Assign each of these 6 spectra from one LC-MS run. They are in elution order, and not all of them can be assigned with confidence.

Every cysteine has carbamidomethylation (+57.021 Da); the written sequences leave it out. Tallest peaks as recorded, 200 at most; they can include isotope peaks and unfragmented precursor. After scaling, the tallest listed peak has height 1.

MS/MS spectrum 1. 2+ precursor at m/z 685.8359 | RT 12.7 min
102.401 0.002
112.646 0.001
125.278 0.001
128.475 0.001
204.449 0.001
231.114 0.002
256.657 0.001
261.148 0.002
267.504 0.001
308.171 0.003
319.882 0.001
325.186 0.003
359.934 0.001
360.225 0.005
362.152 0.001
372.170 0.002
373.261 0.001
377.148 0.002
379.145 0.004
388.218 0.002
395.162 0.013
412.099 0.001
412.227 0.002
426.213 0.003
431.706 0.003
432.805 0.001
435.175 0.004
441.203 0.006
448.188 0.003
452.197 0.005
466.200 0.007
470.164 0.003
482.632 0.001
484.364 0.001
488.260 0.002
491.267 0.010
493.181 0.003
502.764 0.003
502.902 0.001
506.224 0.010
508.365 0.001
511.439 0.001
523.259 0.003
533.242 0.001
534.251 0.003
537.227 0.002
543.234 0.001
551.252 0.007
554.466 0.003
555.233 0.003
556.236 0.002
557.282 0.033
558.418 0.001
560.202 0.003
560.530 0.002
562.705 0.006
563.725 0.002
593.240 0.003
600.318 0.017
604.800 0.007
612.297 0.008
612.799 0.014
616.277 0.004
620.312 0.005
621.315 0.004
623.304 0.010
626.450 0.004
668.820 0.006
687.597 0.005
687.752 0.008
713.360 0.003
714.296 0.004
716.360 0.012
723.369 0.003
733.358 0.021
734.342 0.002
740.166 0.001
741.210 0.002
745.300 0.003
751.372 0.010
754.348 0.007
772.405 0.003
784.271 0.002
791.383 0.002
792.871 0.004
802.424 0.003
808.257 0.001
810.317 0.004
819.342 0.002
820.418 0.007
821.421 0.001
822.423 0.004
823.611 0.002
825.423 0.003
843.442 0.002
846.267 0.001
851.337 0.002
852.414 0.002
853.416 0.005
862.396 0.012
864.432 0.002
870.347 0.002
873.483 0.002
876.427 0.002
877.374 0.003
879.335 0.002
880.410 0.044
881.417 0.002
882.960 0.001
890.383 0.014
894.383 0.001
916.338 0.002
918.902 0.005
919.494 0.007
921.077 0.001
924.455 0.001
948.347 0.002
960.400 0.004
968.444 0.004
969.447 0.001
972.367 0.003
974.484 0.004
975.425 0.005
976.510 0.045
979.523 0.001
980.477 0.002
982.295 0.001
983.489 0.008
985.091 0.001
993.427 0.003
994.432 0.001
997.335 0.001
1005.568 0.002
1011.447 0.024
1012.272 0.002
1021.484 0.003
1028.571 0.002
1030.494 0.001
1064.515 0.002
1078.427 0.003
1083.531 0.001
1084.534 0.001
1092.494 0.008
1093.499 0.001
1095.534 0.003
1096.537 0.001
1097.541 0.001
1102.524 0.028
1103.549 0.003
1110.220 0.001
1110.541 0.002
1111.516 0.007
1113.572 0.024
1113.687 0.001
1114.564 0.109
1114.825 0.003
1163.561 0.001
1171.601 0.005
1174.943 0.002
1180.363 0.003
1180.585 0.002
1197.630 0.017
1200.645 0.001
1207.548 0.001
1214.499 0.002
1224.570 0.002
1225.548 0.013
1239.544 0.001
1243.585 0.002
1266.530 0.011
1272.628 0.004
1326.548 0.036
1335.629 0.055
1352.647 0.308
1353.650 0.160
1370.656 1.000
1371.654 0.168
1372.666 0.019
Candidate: EQHGVTVEMVNK
How sure: high
Also possible: none
Molecular formula: C57H95N17O20S; From protein: Eukaryotic translation initiation factor 3 subunit E (INT6, A0A9W4UKV9); Residues: 128-139; Species: Periconia digitata
Fragment ions:
360.225 y3
377.148 b3-H2O
395.162 b3
431.706 b8-H2O^2+
491.267 y4
506.224 b9^2+
523.259 a5
533.242 b5-H2O
551.252 b5
557.282 y10^2+
612.799 b11^2+
620.312 y5
621.315 y5 M+1
733.358 b7-H2O
734.342 b7-NH3
751.372 b7
802.424 y7-H2O
820.418 y7
821.421 y7 M+1
852.414 a8
862.396 b8-H2O
880.410 b8
881.417 b8 M+1
919.494 y8
976.510 y9
993.427 b9-H2O
994.432 b9-H2O M+1
1011.447 b9
1092.494 b10-H2O
1093.499 b10-H2O M+1
1110.541 b10
1113.572 y10
1207.548 b11-NH3
1224.570 b11

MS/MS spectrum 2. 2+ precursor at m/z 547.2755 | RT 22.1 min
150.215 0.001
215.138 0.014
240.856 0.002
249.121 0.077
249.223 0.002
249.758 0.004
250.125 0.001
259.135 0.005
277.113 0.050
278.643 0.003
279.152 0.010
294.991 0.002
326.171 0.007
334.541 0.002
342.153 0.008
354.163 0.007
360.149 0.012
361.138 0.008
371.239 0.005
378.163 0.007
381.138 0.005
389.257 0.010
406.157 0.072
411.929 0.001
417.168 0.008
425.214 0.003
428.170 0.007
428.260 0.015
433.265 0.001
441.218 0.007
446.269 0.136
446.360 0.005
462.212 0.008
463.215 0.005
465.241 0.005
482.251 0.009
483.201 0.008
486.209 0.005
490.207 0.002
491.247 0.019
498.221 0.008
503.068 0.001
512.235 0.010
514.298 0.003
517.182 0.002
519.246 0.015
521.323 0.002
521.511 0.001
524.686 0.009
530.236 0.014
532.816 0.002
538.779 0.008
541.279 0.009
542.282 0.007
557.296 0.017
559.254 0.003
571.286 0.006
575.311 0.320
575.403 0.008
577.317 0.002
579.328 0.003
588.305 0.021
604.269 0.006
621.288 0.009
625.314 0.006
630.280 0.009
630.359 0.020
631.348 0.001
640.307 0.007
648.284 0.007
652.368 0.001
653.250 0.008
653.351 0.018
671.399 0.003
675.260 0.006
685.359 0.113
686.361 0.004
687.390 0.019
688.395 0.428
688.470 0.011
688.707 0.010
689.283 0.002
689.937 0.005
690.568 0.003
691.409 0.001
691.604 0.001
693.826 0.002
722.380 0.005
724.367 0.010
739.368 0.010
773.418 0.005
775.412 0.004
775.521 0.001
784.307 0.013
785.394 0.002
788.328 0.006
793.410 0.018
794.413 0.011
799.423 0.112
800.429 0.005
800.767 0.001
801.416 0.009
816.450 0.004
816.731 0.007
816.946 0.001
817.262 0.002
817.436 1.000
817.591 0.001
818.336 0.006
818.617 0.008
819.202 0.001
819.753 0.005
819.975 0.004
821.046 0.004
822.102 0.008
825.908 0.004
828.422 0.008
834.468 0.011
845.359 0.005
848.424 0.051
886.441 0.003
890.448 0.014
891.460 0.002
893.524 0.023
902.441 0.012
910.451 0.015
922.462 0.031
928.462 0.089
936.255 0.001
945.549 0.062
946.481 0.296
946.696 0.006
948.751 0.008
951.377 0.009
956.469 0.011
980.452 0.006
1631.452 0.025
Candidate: FEELEGTIR
How sure: very high
Also possible: none
Molecular formula: C48H76N12O17; From protein: Eukaryotic translation initiation factor 3 subunit C (NIP1, A0A9W4XYQ9); Residues: 87-95; Species: Periconia digitata
Fragment ions:
215.138 int TI
249.121 a2
250.125 a2 M+1
277.113 b2
279.152 y5-H2O^2+
371.239 y3-H2O
378.163 a3
406.157 b3
428.260 y4-H2O
446.269 y4
491.247 a4
519.246 b4
557.296 y5-H2O
575.311 y5
630.280 b5-H2O
648.284 b5
688.395 y6
788.328 b7-H2O
799.423 y7-H2O
800.429 y7-H2O M+1
817.436 y7
928.462 y8-H2O
946.481 y8

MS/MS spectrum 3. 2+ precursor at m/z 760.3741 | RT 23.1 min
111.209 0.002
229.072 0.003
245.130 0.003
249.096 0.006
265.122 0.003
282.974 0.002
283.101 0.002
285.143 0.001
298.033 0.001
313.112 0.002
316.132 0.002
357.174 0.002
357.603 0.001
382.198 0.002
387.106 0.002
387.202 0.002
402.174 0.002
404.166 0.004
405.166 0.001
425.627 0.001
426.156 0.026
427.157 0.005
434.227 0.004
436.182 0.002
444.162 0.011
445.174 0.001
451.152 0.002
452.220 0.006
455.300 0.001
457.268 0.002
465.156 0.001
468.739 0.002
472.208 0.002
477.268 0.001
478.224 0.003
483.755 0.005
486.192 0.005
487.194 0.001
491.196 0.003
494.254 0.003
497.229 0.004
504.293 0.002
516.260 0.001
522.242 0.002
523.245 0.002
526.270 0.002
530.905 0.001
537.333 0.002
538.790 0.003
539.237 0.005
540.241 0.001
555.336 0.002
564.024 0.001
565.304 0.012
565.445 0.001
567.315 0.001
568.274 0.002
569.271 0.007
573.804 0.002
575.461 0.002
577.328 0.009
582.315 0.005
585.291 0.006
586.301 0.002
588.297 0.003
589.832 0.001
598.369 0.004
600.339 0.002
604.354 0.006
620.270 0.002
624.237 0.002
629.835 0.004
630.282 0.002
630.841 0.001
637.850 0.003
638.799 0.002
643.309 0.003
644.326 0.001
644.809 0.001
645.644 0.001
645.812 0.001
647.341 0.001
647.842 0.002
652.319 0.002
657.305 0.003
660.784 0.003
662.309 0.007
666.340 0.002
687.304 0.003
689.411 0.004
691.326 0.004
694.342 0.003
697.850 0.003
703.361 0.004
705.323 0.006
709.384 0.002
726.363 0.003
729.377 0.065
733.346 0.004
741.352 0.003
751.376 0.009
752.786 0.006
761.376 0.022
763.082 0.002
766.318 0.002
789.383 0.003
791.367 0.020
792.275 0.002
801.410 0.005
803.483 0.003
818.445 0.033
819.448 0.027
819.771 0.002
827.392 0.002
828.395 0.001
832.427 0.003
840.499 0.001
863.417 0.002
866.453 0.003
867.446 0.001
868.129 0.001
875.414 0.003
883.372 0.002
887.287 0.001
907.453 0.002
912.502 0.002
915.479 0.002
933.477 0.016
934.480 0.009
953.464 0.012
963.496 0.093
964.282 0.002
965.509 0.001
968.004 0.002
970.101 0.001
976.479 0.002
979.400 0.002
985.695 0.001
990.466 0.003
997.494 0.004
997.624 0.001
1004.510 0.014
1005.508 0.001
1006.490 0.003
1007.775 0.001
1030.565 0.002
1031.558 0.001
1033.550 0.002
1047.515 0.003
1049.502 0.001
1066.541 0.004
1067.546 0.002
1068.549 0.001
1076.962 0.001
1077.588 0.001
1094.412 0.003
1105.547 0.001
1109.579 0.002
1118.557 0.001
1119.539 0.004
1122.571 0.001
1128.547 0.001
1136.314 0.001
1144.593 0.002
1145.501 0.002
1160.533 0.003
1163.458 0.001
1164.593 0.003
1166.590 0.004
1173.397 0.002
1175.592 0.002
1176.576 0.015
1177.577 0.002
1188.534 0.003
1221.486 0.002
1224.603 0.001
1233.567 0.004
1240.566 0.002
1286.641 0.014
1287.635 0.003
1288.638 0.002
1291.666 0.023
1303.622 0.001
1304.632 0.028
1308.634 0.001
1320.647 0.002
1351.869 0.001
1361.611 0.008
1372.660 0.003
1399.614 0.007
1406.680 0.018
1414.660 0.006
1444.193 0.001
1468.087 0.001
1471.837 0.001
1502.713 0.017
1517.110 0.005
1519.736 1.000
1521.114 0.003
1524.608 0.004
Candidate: [+42.0106]-ADQSLPHPEQLSR
How sure: high
Also possible: none
Molecular formula: C64H102N20O23; From protein: C2 domain-containing protein (PDIGIT_LOCUS14959, A0A9W4UUL3); Residues: 2-14; Species: Periconia digitata
Fragment ions:
426.156 b4-H2O
427.157 b4-H2O M+1
444.162 b4
538.790 y9^2+
539.237 b5-H2O
540.241 b5-H2O M+1
573.804 y10-NH3^2+
582.315 y10^2+
729.377 y6
751.376 precursor-H2O^2+
791.367 b7
866.453 y7
963.496 y8
1145.501 b10
1240.566 b11-H2O
1291.666 y11
1406.680 y12
1519.736 precursor

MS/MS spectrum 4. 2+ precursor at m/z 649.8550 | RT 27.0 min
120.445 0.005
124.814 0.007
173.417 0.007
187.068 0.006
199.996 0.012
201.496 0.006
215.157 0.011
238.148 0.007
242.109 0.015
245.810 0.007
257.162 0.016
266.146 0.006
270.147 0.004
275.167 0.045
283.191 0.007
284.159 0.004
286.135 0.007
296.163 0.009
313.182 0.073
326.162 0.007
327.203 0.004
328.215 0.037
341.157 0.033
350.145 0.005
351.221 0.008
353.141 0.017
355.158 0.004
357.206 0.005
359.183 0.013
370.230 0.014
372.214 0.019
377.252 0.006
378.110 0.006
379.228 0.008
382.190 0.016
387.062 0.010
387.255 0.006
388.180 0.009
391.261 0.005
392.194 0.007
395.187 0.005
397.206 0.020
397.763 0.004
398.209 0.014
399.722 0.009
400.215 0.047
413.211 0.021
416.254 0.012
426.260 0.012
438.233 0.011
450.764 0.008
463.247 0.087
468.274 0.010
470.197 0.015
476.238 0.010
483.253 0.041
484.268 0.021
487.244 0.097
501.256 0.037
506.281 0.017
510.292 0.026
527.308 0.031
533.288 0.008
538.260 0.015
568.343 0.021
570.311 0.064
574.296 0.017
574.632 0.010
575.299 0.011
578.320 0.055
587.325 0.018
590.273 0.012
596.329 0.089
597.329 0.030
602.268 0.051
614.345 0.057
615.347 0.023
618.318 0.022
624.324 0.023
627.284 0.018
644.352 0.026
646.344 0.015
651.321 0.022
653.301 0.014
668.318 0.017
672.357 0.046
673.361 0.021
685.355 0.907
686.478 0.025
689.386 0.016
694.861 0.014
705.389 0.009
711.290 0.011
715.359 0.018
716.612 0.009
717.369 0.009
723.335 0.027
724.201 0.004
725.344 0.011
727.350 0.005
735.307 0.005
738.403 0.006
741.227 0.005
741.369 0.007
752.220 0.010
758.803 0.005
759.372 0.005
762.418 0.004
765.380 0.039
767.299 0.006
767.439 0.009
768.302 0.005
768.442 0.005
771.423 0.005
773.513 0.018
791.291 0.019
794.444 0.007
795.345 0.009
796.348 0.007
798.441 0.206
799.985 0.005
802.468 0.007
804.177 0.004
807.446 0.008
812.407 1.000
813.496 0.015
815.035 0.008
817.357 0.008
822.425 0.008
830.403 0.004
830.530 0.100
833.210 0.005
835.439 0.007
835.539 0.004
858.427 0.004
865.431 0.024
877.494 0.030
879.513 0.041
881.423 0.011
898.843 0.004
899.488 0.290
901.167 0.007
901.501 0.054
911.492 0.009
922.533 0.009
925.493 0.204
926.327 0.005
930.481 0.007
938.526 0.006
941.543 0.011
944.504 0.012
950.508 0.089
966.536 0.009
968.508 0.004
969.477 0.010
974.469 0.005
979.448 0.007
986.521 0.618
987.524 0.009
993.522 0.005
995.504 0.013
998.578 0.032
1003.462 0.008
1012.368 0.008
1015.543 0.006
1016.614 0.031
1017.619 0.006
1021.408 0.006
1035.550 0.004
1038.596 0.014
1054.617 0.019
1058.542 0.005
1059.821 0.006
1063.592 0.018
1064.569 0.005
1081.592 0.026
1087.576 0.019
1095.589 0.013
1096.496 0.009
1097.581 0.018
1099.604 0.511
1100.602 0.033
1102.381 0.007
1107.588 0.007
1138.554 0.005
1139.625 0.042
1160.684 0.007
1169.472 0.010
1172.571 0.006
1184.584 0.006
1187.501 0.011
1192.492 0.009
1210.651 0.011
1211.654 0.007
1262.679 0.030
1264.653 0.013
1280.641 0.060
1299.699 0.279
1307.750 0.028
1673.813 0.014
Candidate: AQLSTLPNLDAR
How sure: high
Also possible: none
Molecular formula: C55H95N17O19; From protein: Structural maintenance of chromosomes protein (PDIGIT_LOCUS10908, A0A9W4UJJ2); Residues: 718-729; Species: Periconia digitata
Fragment ions:
187.068 int DA
296.163 b3-NH3
313.182 b3
399.722 y7^2+
400.215 b4
483.253 b5-H2O
501.256 b5
596.329 b6-H2O
597.329 b6-H2O M+1
614.345 b6
615.347 b6 M+1
685.355 y6
798.441 y7
899.488 y8
938.526 b9
968.508 y9-H2O
986.521 y9
987.524 y9 M+1
1035.550 b10-H2O
1081.592 y10-H2O
1099.604 y10
1100.602 y10 M+1

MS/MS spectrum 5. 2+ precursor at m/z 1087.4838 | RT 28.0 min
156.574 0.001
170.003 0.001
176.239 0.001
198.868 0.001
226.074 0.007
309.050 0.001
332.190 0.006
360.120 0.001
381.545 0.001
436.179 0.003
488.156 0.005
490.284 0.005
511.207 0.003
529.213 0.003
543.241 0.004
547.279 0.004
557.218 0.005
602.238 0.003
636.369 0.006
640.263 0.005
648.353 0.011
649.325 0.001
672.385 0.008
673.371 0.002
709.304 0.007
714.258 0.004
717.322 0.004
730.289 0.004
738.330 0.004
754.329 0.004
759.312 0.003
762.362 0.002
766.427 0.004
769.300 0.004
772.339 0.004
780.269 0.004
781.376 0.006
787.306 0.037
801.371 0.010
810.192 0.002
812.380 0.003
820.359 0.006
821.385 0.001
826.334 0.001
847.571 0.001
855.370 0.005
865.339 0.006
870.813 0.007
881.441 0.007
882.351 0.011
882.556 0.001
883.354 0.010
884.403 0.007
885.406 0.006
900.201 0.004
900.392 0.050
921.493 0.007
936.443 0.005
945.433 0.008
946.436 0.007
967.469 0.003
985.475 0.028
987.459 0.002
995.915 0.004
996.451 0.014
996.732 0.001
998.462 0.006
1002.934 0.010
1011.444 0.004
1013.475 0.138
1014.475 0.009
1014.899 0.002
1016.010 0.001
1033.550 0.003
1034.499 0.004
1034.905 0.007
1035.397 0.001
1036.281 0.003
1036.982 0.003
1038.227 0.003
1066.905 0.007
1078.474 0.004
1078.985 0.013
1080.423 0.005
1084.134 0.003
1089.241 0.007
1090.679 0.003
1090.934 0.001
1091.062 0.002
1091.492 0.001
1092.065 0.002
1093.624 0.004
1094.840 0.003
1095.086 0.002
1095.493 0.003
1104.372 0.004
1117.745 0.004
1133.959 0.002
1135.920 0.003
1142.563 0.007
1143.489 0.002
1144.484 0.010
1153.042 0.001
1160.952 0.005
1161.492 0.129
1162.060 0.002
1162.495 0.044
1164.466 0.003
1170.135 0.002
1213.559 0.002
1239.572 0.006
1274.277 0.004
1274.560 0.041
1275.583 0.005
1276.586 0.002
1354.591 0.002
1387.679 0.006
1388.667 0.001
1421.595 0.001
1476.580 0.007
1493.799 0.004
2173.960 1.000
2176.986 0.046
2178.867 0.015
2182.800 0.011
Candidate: GLQDDEELLPEDGDTGSAANK
How sure: low
Also possible: none
Fragment ions:
332.190 y3
511.207 b5-H2O
547.279 y6
640.263 b6-H2O
759.312 a7
769.300 b7-H2O
787.306 b7
900.392 b8
996.451 b9-NH3
1013.475 b9
1014.475 b9 M+1
1078.474 precursor-H2O^2+
1078.985 precursor-NH3^2+
1143.489 y12-H2O
1144.484 y12-NH3
1161.492 y12
1162.495 y12 M+1
1239.572 b11
1354.591 b12
1387.679 y14
2173.960 precursor

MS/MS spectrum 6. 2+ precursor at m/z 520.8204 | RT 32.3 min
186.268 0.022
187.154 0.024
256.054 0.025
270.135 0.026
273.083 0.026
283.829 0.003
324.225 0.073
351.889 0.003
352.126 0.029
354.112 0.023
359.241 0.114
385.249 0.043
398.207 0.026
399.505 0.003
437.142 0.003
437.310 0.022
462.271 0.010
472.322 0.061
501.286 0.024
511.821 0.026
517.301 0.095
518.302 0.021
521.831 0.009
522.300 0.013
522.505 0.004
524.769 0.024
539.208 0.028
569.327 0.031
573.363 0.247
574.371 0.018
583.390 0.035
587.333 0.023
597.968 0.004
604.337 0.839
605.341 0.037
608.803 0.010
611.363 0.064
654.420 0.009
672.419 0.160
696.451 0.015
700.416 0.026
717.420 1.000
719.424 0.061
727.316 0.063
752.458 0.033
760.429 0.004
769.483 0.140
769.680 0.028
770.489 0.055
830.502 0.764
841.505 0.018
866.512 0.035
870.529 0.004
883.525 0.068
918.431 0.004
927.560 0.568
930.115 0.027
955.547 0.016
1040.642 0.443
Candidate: LPILSSLAAR
How sure: very high
Also possible: none
Molecular formula: C47H85N13O13; From protein: FAD-binding FR-type domain-containing protein (PDIGIT_LOCUS2282, A0A9W4U7T9); Residues: 186-195; Species: Periconia digitata
Fragment ions:
324.225 b3
437.310 b4
511.821 precursor-H2O^2+
517.301 y5
518.302 y5 M+1
604.337 y6
605.341 y6 M+1
611.363 b6
717.420 y7
830.502 y8
927.560 y9
1040.642 precursor

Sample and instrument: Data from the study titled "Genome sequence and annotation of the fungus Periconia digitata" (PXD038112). Derived from Periconia digitata. Sample conditions: strain: Y3 (CNCM I-4278); material: mycelium. enzyme=trypsin. MS instrument: timsTOF Pro.